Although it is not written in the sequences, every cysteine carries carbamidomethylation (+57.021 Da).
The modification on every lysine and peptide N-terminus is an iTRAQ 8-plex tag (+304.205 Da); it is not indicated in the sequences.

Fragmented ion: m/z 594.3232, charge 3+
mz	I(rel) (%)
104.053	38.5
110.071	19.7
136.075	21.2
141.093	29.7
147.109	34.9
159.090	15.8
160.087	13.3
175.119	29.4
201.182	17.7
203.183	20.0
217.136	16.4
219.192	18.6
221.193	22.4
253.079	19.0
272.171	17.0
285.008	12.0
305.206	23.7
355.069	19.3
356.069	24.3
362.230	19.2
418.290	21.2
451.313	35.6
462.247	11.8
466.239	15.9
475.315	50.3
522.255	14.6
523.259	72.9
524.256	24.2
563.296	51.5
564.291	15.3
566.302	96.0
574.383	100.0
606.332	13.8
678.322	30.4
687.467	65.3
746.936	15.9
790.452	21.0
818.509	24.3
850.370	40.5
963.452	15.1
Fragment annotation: 175.12 y1+ +R, 462.25 y4+ +VMG, 563.30 y5+ +T, 678.32 y6+ +N[Deamidated], 850.37 y8+ +GD, 963.45 y9+ +I, 362.23 b1+ +G, 475.32 b2+ +I, 574.38 b3+ +V, 687.47 b4+ +I, 818.51 b5+ +M, 104.05 imm. M
Best match: GIVIMIGDN[Deamidated]TVMGR
Confidence: 99%
Modifications: deamidation on N9
Chemical formula: C69[13C]7H133N20[15N]O23S2
Monoisotopic mass: 1779.9530 Da
Mass error: -2.9 ppm
Bonds covered: 10 of 13

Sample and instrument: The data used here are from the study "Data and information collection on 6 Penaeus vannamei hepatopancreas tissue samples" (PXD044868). Sample origin: Penaeus vannamei. The sample: material: hepatopancreas; treatment: white spot syndrome virus infection; time: 12 h post infection. Proteins were digested with trypsin. The mass spectrometer was Q Exactive HF.